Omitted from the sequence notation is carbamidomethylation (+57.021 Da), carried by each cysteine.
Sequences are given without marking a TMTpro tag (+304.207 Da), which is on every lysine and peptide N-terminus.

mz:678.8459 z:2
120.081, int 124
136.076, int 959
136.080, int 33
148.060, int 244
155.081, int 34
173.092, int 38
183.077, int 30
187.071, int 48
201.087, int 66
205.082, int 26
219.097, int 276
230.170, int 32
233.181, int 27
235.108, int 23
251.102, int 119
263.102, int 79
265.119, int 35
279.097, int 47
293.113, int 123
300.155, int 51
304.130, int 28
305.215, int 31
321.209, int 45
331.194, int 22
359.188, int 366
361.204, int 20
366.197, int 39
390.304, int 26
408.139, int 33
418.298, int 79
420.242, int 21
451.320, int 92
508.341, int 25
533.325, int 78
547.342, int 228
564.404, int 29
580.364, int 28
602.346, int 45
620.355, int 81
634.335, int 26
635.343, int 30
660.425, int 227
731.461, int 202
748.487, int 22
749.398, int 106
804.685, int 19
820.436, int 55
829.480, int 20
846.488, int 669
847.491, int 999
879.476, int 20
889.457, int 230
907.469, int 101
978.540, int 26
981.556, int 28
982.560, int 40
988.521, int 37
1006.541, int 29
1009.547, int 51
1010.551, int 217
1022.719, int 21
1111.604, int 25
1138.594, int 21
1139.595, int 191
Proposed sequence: LELADYEAE
Probability correct: 99%
Chemical formula: C54[13C]7H94N10[15N]2O22 | Theoretical neutral mass: 1355.6781 Da | Explained intensity: 50% | Cleavages seen: 8 of 8 | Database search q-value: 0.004 | Measured neutral mass: 1355.677 Da | Peptide ends: one end was not made by the enzyme | Order taken from the database: none
Peak annotations: 136.076 (Y immonium), 148.060 (y1), 187.071 (internal-AD), 201.087 (y2-H2O), 219.097 (y2), 251.102 (internal-DY-CO), 265.119 (internal-YE-CO), 279.097 (internal-DY), 293.113 (internal-YE), 300.155 (internal-LAD), 305.215 (cleaved tag), 390.304 (a1), 408.139 (internal-DYE), 418.298 (b1), 547.342 (b2), 660.425 (b3), 731.461 (b4), 846.488 (b5), 981.556 (a6), 1009.547 (b6), 1138.594 (b7)

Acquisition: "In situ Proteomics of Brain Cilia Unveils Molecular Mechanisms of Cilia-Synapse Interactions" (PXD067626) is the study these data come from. Biological source: Mus musculus. Recorded for this sample: extract: streptavidin-enriched biotinylated proteins; fraction: fraction 1. For digestion, trypsin was used. Fragmentation by HCD.